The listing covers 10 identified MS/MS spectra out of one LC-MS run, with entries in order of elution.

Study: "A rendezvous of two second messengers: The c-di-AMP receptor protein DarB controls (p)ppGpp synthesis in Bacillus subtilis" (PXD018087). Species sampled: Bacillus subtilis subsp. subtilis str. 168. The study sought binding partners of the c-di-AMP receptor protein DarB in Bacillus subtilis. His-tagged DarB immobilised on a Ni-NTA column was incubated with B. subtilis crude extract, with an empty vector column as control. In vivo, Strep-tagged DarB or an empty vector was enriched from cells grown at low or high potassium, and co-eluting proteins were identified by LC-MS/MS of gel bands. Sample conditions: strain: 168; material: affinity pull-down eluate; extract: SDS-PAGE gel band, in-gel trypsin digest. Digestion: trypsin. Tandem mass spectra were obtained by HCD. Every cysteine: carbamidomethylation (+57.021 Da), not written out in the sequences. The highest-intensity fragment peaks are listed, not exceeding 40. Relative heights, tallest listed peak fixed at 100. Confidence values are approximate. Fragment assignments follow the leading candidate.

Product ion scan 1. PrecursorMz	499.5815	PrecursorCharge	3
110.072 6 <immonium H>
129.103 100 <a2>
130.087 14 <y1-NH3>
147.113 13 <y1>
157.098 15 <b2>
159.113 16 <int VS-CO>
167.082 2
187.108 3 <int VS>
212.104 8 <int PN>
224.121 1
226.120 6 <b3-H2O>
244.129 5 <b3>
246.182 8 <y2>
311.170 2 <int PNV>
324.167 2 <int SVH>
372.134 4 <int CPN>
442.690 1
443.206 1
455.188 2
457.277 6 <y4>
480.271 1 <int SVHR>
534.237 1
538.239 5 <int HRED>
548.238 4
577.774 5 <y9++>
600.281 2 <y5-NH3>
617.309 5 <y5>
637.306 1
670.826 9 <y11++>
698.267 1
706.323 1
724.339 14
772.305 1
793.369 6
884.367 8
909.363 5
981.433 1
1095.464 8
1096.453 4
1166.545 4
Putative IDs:
1. GVSVHREDCPNVK 0.99
Error: +1.7 ppm | From protein: GTP pyrophosphokinase (relA, O54408) | Measured neutral mass: 1495.723 Da

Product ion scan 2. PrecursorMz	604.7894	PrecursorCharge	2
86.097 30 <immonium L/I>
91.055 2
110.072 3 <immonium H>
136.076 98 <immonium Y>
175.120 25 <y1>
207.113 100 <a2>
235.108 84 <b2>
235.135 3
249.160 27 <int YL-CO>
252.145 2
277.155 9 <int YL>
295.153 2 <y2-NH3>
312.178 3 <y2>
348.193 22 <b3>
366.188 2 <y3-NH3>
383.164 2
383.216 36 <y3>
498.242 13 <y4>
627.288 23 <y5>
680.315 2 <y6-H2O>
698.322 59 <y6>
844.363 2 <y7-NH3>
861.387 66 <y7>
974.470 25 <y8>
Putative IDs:
1. AYLYAEDAHR 0.99
Error: +1.7 ppm | From protein: GTP pyrophosphokinase (relA, O54408) | Measured neutral mass: 1207.564 Da

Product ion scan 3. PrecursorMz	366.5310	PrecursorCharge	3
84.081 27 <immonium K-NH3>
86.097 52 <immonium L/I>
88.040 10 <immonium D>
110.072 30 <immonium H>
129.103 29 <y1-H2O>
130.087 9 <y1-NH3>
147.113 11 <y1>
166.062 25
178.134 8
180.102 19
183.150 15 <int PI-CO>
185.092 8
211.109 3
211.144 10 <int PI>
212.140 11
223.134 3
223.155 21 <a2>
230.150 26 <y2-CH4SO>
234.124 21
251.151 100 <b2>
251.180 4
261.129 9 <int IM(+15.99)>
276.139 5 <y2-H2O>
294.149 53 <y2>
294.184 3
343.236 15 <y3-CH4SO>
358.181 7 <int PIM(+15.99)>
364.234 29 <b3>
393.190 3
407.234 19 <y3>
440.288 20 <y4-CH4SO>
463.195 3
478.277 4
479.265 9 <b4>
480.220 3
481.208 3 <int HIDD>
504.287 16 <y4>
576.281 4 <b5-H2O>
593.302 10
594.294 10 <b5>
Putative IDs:
1. LHIDDPIM(+15.99)K 0.85
Error: +11.4 ppm | From protein: CBS domain-containing protein (ykuL, A0A0D1KUC2) | Measured neutral mass: 1096.571 Da

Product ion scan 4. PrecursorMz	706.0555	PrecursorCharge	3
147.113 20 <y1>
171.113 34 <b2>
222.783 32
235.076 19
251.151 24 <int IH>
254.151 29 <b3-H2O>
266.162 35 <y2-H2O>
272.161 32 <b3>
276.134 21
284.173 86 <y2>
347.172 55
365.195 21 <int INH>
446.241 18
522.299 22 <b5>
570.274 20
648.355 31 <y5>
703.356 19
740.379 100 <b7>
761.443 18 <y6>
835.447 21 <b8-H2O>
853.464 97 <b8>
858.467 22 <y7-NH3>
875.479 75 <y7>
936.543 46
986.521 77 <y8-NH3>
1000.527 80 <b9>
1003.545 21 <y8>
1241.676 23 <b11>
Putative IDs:
1. VATIHM(+15.99)AIFIQNINHLHK 0.99
Error: +1.7 ppm | From protein: GTP pyrophosphokinase (relA, O54408) | Measured neutral mass: 2115.145 Da

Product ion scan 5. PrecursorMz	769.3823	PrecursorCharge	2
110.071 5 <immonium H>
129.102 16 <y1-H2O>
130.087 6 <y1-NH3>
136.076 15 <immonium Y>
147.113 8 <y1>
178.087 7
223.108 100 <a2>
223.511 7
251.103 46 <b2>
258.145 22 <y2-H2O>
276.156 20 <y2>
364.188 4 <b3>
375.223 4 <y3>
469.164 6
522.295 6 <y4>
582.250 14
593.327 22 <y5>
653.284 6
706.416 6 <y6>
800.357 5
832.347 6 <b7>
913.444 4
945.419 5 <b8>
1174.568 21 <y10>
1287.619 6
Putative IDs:
1. SYLSDEHIAFVEK 0.99
Error: +2.6 ppm | From protein: GTP pyrophosphokinase (relA, O54408) | Measured neutral mass: 1536.750 Da

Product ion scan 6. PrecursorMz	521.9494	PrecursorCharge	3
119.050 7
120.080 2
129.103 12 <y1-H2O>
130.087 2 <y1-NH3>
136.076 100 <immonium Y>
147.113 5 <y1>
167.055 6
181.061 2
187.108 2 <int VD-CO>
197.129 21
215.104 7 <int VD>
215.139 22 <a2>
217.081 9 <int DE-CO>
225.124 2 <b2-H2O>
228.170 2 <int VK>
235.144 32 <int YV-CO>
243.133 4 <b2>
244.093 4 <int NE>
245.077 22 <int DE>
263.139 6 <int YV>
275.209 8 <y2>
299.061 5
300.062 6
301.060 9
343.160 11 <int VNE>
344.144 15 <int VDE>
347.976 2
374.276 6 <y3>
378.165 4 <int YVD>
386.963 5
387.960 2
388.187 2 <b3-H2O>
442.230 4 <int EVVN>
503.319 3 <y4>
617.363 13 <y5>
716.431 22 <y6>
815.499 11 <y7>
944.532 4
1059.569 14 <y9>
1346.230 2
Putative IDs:
1. ELYVDEVVNEVKK 0.99
Error: +4.6 ppm | From protein: GTP pyrophosphokinase (relA, O54408) | Measured neutral mass: 1562.826 Da

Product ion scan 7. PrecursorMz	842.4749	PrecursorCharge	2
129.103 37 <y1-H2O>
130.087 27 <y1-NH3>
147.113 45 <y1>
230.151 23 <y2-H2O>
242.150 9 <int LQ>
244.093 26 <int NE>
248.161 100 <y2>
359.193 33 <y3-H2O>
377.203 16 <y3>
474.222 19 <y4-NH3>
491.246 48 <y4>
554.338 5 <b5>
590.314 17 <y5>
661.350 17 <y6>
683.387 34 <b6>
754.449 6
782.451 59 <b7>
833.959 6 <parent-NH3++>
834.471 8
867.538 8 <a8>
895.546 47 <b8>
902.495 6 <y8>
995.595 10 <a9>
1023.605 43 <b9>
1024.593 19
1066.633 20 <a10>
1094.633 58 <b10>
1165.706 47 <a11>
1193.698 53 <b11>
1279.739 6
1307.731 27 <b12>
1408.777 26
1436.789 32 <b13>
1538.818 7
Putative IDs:
1. RGLLNEVLQAVNETK 0.99
Error: +2.2 ppm | From protein: GTP pyrophosphokinase (relA, O54408) | Measured neutral mass: 1682.935 Da

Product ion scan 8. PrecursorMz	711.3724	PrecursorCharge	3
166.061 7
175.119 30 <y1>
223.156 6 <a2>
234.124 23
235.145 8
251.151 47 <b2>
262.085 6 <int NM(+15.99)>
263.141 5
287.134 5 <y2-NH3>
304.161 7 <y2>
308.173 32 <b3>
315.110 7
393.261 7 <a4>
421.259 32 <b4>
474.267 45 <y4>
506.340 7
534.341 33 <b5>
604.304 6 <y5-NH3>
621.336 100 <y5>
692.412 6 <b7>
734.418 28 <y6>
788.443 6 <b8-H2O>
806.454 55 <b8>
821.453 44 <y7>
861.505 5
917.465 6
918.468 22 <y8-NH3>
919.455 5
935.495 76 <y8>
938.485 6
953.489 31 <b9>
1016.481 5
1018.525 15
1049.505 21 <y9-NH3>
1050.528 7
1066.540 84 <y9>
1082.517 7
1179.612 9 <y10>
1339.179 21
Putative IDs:
1. LHGLIGTNM(+15.99)IMNSIFGLER 0.99
Error: +1.7 ppm | From protein: Cyclic di-AMP receptor B (darB, O31698) | Measured neutral mass: 2131.095 Da

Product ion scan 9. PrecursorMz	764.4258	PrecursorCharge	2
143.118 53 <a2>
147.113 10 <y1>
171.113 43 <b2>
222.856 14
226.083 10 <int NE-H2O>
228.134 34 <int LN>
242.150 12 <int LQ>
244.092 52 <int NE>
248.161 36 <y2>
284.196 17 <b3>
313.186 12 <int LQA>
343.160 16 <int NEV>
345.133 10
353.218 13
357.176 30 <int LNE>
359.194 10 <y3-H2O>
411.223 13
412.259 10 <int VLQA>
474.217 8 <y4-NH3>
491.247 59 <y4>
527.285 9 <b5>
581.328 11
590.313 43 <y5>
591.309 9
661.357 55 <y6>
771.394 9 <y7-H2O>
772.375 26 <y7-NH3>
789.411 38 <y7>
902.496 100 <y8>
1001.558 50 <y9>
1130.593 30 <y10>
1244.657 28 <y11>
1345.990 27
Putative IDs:
1. GLLNEVLQAVNETK 0.99
Error: +4.3 ppm | From protein: GTP pyrophosphokinase (relA, O54408) | Measured neutral mass: 1526.837 Da

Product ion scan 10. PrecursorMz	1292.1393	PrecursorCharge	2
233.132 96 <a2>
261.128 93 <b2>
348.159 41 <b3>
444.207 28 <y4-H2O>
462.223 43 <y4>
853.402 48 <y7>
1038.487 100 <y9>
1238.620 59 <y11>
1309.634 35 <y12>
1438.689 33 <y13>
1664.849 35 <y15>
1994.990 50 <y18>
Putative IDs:
1. M(+15.99)ISLQSDQLLEATVGQFMIEADK 0.90
Error: +1.3 ppm | From protein: Cyclic di-AMP receptor B (darB, O31698) | Measured neutral mass: 2582.264 Da